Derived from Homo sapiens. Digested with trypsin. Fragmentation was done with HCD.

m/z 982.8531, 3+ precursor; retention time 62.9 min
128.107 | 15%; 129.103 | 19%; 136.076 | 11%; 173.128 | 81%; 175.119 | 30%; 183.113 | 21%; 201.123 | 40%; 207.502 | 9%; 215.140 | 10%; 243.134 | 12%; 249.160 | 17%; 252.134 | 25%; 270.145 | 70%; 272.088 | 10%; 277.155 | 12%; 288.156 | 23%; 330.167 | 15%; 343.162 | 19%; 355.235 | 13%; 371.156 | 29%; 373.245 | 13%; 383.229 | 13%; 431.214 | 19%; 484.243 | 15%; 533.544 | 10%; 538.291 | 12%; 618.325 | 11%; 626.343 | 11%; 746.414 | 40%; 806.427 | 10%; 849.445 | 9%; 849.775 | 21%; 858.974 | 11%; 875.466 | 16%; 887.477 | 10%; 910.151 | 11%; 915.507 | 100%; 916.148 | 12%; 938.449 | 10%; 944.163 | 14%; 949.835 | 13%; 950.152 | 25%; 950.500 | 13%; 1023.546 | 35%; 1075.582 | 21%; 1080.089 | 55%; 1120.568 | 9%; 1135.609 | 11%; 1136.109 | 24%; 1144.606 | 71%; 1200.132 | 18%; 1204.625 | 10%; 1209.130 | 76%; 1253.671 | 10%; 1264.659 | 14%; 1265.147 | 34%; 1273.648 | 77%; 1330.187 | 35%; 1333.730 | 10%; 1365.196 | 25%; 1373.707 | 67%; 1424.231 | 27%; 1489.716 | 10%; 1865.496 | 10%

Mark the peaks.
173.128 a2
175.119 y1
183.113 b2-H2O
201.123 b2
215.140 int LT
243.134 int LE
270.145 b3-H2O
288.156 b3
330.167 int SLE
383.229 b4-H2O
431.214 int TSLE
538.291 y9++
618.325 y5
746.414 y6
858.974 y14++
875.466 y7
915.507 y15++
916.148 y23+++
1023.546 y17++
1075.582 y9
1080.089 y18++
1135.609 y19-H2O++
1136.109 y19-NH3++
1144.606 y19++
1200.132 y20-H2O++
1204.625 y10
1209.130 y20++
1264.659 y21-H2O++
1265.147 y21-NH3++
1273.648 y21++
1330.187 y22++
1365.196 y23-NH3++
1373.707 y23++
1424.231 y24++

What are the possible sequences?
VTSLEEELTDLRVEKESLEKNLSER
Certainty: good, 90%